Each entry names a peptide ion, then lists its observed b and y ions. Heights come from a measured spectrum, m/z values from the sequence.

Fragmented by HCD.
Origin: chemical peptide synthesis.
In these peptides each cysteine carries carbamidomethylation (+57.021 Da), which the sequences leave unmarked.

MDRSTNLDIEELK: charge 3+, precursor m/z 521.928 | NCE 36
147.113[837] "y1"
260.197[695] "y2"
389.239[335] "y3"
518.282[462] "y4"
591.255[218] "b5"
631.366[593] "y5"
705.298[999] "b6"
746.393[500] "y6"
859.477[130] "y7"
933.409[215] "b8"

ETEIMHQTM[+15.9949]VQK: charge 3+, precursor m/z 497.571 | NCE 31
147.113[184] "y1"
231.098[88] "b2"
275.171[90] "y2"
374.240[77] "y3"
444.224[698] "y7(2+)"
509.744[999] "y8(2+)"
521.275[73] "y4"
566.286[508] "y9(2+)"
622.323[305] "y5"
630.807[389] "y10(2+)"
681.331[121] "y11(2+)"
741.324[17] "b6"
750.381[314] "y6"
869.382[48] "b7"
887.440[164] "y7"
1018.481[47] "y8"

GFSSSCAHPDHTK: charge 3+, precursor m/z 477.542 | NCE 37
147.113[202] "y1"
205.097[302] "b2"
248.160[350] "y2"
292.129[41] "b3"
367.683[26] "y6(2+)"
385.219[370] "y3"
483.217[89] "y8(2+)"
500.246[129] "y4"
526.733[115] "y9(2+)"
570.249[146] "y10(2+)"
597.299[999] "y5"
613.765[244] "y11(2+)"
734.358[168] "y6"
805.395[150] "y7"
965.426[93] "y8"
1052.458[99] "y9"

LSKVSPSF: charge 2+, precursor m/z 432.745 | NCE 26
166.086[767] "y1"
201.123[135] "b2"
253.118[169] "y2"
306.689[79] "b6(2+)"
329.218[50] "b3"
350.171[250] "y3"
350.205[47] "b7(2+)"
428.287[119] "b4"
437.203[110] "y4"
515.319[267] "b5"
536.271[19] "y5"
612.372[77] "b6"
664.366[388] "y6"
699.404[518] "b7"
751.398[999] "y7"

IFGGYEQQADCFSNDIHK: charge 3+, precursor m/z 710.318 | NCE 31
147.113[297] "y1"
261.160[553] "b2"
284.172[422] "y2"
318.181[89] "b3"
397.256[193] "y3"
430.717[50] "y7(2+)"
510.732[76] "y8(2+)"
512.283[149] "y4"
538.266[109] "b5"
626.326[249] "y5"
667.309[109] "b6"
713.358[570] "y6"
731.823[111] "y12(2+)"
795.367[120] "b7"
796.344[205] "y13(2+)"
860.426[318] "y7"
877.876[82] "y14(2+)"
906.386[193] "y15(2+)"
923.426[69] "b8"
934.897[999] "y16(2+)"
1008.431[495] "y17(2+)"
1020.457[410] "y8"
1109.490[65] "b10"
1135.484[481] "y9"
1206.521[540] "y10"
1334.579[242] "y11"
1462.638[71] "y12"